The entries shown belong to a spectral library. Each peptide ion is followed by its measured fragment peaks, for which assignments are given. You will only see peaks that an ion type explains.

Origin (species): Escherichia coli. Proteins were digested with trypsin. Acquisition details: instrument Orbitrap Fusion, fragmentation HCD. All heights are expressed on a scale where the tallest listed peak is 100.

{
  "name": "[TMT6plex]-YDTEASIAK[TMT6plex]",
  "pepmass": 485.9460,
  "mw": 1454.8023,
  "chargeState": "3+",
  "MZ": [173.128,201.123,365.245,376.282,393.240,447.319,508.267,560.403,581.320,591.304,609.314,647.435,710.362,718.472,720.346,738.357,781.399,809.394,868.430,878.414,896.425],
  "relInt": [11,2,2,35,6,100,22,12,4,11,21,10,11,2,3,48,5,22,6,28,16],
  "ion": ["internal SI-CO","internal SI","a1","y1","b1","y2","b2","y3","a3","b3-H2O","b3","y4","a4","y5","b4-H2O","b4","a5","b5","a6","b6-H2O","b6"]
}
Confidence: 99%

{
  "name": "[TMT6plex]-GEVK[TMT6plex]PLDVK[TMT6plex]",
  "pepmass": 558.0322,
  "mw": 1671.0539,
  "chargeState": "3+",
  "MZ": [287.198,376.282,388.246,416.241,436.790,475.350,487.314,515.309,541.859,552.028,579.393,590.377,599.372,628.927,648.907,693.448,703.461,800.514,872.572],
  "relInt": [5,33,6,21,42,62,6,15,11,5,13,14,100,12,8,5,5,51,6],
  "ion": ["b1","y1","a2","b2","b4(2+)","y2","a3","b3","b6(2+)","parent-H2O(3+)","y6(2+)","y3","b7(2+)","y7(2+)","b8(2+)","y8(2+)","y4","y5","b4"]
}
Confidence: 99%

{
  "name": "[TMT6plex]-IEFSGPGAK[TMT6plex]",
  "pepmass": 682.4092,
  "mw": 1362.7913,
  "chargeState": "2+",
  "MZ": [120.081,315.265,343.260,376.281,472.302,601.392,619.371,658.414,673.401,706.403,745.446,763.425,892.514,988.533,1021.556],
  "relInt": [49,35,62,100,83,55,33,50,31,30,39,37,47,20,50],
  "ion": ["imm. F","a1","b1","y1","b2","y4","b3","y5","parent-H2O(2+)","b4","y6","b5","y7","b8","y8"]
}
Confidence: 99%

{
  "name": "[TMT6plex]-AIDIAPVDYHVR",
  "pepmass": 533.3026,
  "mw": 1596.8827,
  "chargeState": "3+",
  "MZ": [110.071,136.075,169.133,175.119,197.128,201.123,229.118,274.187,301.129,312.155,394.220,411.246,416.156,443.232,515.224,557.283,574.309,612.277,642.408,689.335,713.445,788.404,868.431,885.456,956.493],
  "relInt": [18,16,32,30,11,47,16,13,10,12,7,13,10,26,8,6,73,11,97,74,69,37,7,100,7],
  "ion": ["imm. H","imm. Y","internal PV-CO","y1","internal PV","internal ID-CO","internal ID","y2","internal YH","internal PVD","y3-NH3","y3","internal DYH","y7(2+)","internal VDYH","y4-NH3","y4","internal PVDYH","b4","y5","b5","y6","y7-NH3","y7","y8"]
}
Confidence: 99%

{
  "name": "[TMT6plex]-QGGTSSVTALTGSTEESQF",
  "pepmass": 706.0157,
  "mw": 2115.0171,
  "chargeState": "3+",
  "MZ": [120.081,166.086,216.098,276.134,277.118,358.235,360.139,472.277,573.325,642.346,660.356,729.378,747.388,828.447,846.456,929.493,947.503,1000.529,1018.540,1131.624],
  "relInt": [34,29,21,22,26,11,10,12,32,17,40,55,100,14,50,32,44,17,55,18],
  "ion": ["imm. F","y1","internal GGT","y2-H2O","y2-NH3","b1","internal TEE","b3","b4","b5-H2O","b5","b6-H2O","b6","b7-H2O","b7","b8-H2O","b8","b9-H2O","b9","b10"]
}
Confidence: 99%

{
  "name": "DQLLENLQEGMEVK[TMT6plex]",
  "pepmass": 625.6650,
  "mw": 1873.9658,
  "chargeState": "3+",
  "MZ": [200.139,226.082,227.066,227.175,228.134,242.149,243.134,244.092,258.108,357.176,376.281,470.260,475.350,586.382,604.392,735.431,792.453,826.431,921.495],
  "relInt": [5,8,9,5,4,4,6,58,5,29,100,11,49,7,33,5,16,4,7],
  "ion": ["internal NL-CO","b2-H2O","b2-NH3","internal LL","internal NL","internal QL","internal LE","b2","internal QE","b3","y1","b4","y2","y3-H2O","y3","y4","y5","b7","y6"]
}
Confidence: 99%